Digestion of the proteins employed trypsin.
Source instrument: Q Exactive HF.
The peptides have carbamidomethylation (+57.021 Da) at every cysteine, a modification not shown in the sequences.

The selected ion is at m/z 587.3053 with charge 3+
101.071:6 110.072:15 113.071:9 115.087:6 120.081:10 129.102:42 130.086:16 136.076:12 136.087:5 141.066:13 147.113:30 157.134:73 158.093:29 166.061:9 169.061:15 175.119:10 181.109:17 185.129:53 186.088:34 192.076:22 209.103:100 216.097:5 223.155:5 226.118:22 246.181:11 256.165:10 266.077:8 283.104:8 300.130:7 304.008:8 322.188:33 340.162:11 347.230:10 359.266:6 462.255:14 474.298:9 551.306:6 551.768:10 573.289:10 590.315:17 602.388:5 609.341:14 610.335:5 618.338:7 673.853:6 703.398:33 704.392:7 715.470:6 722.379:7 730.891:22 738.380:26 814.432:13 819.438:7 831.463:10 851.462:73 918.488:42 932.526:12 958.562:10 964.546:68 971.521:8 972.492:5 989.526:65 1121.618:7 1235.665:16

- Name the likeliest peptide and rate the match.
  NANPQNYNELKDIVK
Probability correct: 0.99

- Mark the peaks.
  101.07: imm(Q), 129.10: y1-18, 130.09: y1-17, 136.08: imm(Y), 147.11: y1, 158.09: a2, 169.06: b2-17, 186.09: b2, 246.18: y2, 283.10: b3-17, 300.13: b3, 340.16: int. NPQ, 359.27: y3, 474.30: y4, 602.39: y5, 618.34: y10^2+, 673.85: y11-17^2+, 715.47: y6, 722.38: y12-17^2+, 730.89: y12^2+, 814.43: y14-18^2+, 958.56: y8, 1121.62: y9, 1235.67: y10